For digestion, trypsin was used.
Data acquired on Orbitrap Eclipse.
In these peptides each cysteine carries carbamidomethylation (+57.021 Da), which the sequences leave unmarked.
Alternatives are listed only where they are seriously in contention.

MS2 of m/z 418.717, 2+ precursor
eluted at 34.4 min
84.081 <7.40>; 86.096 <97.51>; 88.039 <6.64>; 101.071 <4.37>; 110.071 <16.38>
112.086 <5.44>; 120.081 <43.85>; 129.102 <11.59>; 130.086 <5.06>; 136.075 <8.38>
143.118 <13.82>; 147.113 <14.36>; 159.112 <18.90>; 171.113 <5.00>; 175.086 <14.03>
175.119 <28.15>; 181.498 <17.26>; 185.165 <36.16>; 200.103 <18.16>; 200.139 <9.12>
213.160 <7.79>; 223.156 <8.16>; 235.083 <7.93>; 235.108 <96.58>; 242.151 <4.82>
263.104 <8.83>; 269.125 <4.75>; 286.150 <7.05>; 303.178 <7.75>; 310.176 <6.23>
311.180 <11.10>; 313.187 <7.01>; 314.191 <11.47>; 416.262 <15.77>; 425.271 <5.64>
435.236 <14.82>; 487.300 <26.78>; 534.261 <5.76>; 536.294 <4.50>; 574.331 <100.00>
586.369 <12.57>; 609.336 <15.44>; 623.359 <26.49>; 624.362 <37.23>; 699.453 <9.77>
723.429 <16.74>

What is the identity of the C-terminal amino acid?
Residue: arginine (R).

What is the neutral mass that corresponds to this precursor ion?
835.419 Da, from (m/z − 1.00728) × 2.

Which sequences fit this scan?
#1 DFSALQR (high)

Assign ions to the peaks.
- 86.10: imm(L/I)
- 88.04: a1
- 101.07: imm(Q)
- 112.09: imm(R-NH3)
- 120.08: imm(F)
- 175.12: y1
- 235.11: a2
- 242.15: internal-LQ
- 263.10: b2
- 286.15: y2-NH3
- 303.18: y2
- 313.19: internal-ALQ
- 416.26: y3
- 487.30: y4
- 534.26: b5
- 574.33: y5

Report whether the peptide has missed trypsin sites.
No missed sites.

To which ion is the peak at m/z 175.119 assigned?
You are looking at y1 at m/z 175.119, which corresponds to the last residue (R), charge 1+.

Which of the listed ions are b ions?
b2 and b5.